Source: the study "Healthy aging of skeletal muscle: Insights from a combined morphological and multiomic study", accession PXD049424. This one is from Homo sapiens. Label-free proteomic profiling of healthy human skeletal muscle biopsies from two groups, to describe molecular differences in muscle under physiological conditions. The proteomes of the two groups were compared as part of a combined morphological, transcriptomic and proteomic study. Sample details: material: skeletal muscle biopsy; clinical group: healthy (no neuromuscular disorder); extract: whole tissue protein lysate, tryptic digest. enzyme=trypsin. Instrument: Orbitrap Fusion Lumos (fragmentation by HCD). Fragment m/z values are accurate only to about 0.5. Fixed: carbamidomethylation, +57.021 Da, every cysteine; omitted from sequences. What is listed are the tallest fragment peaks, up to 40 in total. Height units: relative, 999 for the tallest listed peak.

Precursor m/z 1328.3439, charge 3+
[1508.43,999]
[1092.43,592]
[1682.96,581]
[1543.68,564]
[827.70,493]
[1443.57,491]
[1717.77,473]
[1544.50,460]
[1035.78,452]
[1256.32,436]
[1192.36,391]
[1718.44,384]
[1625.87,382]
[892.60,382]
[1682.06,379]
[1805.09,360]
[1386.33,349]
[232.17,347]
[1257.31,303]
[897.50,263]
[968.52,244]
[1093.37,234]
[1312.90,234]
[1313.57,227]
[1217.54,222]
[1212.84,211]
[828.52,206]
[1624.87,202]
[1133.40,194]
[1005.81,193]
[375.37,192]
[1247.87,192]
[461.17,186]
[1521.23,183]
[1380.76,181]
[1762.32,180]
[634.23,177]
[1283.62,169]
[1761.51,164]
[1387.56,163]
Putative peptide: VFQSSANYAENFIQSIISTVEPAQRQ[Deamidated]EATLVVGGDGR (15%); else VFQSSANYAENFIQSIISTVEPAQ[Deamidated]RQEATLVVGGDGR (10%); else VFQSSANYAEN[Deamidated]FIQSIISTVEPAQRQEATLVVGGDGR (10%); else something unlisted (65%)
Peak labels for the first candidate: 232.17 y2; 461.17 y5; 892.60 y17^2+; 1035.78 y20^2+; 1092.43 y21^2+; 1192.36 y23^2+; 1443.57 y27^2+; 1508.43 y28^2+; 1543.68 y29^2+; 1682.06 y31^2+; 1717.77 y32^2+; 1761.51 y33^2+; 1805.09 y34^2+; 375.37 b3; 897.50 b8; 968.52 b9; 1247.87 y24-H2O^2+; 1313.57 y25^2+ or b24^2+